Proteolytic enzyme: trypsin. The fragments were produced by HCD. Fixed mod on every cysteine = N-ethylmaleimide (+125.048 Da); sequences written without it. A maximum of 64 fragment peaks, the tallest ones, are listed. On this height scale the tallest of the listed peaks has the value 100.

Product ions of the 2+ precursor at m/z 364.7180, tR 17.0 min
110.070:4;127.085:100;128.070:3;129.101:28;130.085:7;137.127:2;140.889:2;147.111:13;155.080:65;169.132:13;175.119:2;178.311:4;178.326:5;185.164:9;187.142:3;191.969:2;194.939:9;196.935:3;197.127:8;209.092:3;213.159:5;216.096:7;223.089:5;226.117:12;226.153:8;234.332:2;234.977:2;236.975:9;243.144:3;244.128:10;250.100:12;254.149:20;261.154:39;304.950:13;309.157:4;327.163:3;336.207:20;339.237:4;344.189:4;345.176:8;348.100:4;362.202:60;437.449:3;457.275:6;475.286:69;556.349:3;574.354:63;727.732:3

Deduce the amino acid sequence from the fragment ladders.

Given a precursor m/z of 364.7180 and a charge of 2+, the neutral mass equals 727.421 Da.

With water plus a proton (19.018) as the starting point, the y ladder from the C-terminus reads:
y1 147.111: +128.093 = K
y2 261.154: +114.043 = N
y3 362.202: +101.048 = T
y4 475.286: +113.084 = L/I
y5 574.354: +99.068 = V
Spacing between the final y ion and MH+: 154.07 = a mass that would fit G + P

The b series is read from the N-terminus and starts from a proton (1.007):
b2 155.080: +154.073 = a mass that would fit G + P
b3 254.149: +99.069 = V

So far the sequence reads [gap 154.073]VLTNK, with masses in place of the unread parts. I and L are not distinguished.

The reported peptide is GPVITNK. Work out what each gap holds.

154.073: GP, 154.074 by calculation
Total: 727.423 Da calculated, 727.421 Da from the precursor.

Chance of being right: 0.99
Fragment annotation:
m/z 127.085: a2
m/z 129.101: y1-H2O
m/z 130.085: y1-NH3
m/z 147.111: y1
m/z 155.080: b2
m/z 169.132: internal-PV-CO
m/z 185.164: internal-VI-CO
m/z 197.127: internal-PV
m/z 213.159: internal-VI
m/z 216.096: internal-TN
m/z 226.153: a3
m/z 243.144: y2-H2O
m/z 244.128: y2-NH3
m/z 254.149: b3
m/z 261.154: y2
m/z 336.207: y6++
m/z 344.189: y3-H2O
m/z 345.176: y3-NH3
m/z 362.202: y3
m/z 457.275: y4-H2O
m/z 475.286: y4
m/z 556.349: y5-H2O
m/z 574.354: y5